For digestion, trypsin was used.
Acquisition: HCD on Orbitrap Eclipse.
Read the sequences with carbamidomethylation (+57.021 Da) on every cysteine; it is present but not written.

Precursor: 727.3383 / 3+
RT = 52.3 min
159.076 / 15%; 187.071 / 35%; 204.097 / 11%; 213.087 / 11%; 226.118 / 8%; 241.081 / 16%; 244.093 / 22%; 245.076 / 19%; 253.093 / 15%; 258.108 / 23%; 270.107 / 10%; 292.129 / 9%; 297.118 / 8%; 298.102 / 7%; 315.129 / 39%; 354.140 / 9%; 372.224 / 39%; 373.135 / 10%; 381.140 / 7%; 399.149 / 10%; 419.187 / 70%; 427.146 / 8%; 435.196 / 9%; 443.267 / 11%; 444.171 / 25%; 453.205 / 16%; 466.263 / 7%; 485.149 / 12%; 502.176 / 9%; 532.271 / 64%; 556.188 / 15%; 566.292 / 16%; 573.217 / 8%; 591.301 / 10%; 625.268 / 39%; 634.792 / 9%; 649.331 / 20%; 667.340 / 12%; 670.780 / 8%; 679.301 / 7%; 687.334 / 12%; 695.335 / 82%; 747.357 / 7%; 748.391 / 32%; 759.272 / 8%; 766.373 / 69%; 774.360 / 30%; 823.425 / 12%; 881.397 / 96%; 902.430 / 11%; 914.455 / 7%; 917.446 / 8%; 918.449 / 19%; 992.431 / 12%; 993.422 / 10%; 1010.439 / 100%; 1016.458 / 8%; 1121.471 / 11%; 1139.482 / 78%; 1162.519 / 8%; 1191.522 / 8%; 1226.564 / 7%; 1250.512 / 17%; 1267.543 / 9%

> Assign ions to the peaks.
253.093 -> b2; 270.107 -> int(GPD); 354.140 -> b3; 372.224 -> y3; 399.149 -> int(GPDE); 435.196 -> b4-H2O; 443.267 -> y4; 453.205 -> b4; 566.292 -> b5; 649.331 -> b6-H2O; 667.340 -> b6; 670.780 -> y12-NH3++; 679.301 -> y12++; 687.334 -> y6; 747.357 -> b14++; 748.391 -> b7-H2O; 774.360 -> y7; 823.425 -> b8; 902.430 -> y8; 1016.458 -> y9

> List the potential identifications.
1. DHTVITVGPDENQSDEAPQK (prob. 99%)

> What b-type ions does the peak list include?
b2, b3, b4, b5, b6, b8 and b14.

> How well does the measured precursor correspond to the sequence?
A theoretical m/z of 727.3416 puts the error at -4.5 ppm.

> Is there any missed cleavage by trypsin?
None.

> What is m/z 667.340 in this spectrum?
The peak at m/z 667.340 is b6: the first 6 residues (DHTVIT), charge 1+.